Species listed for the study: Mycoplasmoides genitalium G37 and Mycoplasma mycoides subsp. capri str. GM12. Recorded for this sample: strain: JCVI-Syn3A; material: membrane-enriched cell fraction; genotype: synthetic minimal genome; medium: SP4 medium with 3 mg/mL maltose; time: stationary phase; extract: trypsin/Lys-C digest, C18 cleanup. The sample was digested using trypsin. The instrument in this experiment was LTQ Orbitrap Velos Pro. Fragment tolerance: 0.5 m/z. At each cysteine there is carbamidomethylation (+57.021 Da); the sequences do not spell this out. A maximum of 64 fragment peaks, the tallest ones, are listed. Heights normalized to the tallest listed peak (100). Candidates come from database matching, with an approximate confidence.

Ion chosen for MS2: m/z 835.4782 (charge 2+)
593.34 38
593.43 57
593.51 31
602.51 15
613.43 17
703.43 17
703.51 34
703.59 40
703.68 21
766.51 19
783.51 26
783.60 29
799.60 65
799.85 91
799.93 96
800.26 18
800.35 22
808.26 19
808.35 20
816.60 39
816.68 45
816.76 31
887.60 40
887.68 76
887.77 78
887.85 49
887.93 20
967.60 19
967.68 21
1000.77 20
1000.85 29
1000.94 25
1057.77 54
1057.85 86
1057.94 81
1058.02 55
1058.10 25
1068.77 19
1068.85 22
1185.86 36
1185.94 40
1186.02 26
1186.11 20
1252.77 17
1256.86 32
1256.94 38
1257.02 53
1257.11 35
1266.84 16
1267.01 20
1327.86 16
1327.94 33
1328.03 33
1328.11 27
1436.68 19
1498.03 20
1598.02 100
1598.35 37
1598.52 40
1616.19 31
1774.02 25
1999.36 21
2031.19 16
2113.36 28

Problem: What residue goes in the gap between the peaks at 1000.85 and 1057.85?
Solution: The difference is 57.00, which corresponds to glycine (G), residue mass 57.02.

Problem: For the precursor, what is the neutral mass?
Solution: 1668.942 Da. Working: subtract the proton mass 1.00728 from the m/z, then multiply by 2.

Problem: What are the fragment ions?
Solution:
593.43 → y12(2+)
602.51 → y6
613.43 → b6
703.59 → y7
766.51 → b8-17
783.60 → b8
816.68 → y8
887.77 → y9
967.68 → b10
1000.85 → y10
1057.85 → y11
1068.85 → b11
1185.94 → y12
1252.77 → b13
1257.02 → y13
1328.03 → y14

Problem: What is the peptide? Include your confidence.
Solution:
1. NDLAAQGIALTALSLAK: firm